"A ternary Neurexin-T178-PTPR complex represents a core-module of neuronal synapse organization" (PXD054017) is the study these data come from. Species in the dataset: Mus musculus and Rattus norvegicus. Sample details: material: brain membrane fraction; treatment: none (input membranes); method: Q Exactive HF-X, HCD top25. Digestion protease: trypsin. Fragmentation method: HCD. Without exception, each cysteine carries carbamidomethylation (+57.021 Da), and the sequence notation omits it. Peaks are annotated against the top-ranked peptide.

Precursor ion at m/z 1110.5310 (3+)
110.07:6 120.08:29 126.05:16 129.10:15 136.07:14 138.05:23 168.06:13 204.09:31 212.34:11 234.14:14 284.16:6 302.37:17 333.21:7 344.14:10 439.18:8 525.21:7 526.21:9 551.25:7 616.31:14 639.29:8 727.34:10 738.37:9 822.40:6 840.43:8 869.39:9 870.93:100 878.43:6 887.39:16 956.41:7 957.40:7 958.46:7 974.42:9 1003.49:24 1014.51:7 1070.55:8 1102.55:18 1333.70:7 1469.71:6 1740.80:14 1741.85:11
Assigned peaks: 234.14 (y2+), 333.21 (y3+), 284.16 (y5++), 727.34 (y6+), 840.43 (y7+), 1003.49 (y8+), 1102.55 (y9+), 822.40 (y14++), 870.93 (y15++), 344.14 (b3+), 887.39 (b8+), 974.42 (b9+), 129.10 (y1-H2O+), 869.39 (b8-H2O+), 956.41 (b9-H2O+), 957.40 (b9-NH3+), 439.18 (int(PPDE)), 526.21 (int(PPDES)), 616.31 (int(PVSGFQ)), 639.29 (int(PPDESL)), 120.08 (imm F), 136.07 (imm Y)
Putative peptide: EDVLGCNVSPVSGFQPPDESLVYLCYAVSK - 90%
Modifications: only the fixed ones; Molecular formula: C147H225N35O49S2; Calculated mass: 3328.5632 Da; Error: +2.4 ppm; Neutral mass: 3328.571 Da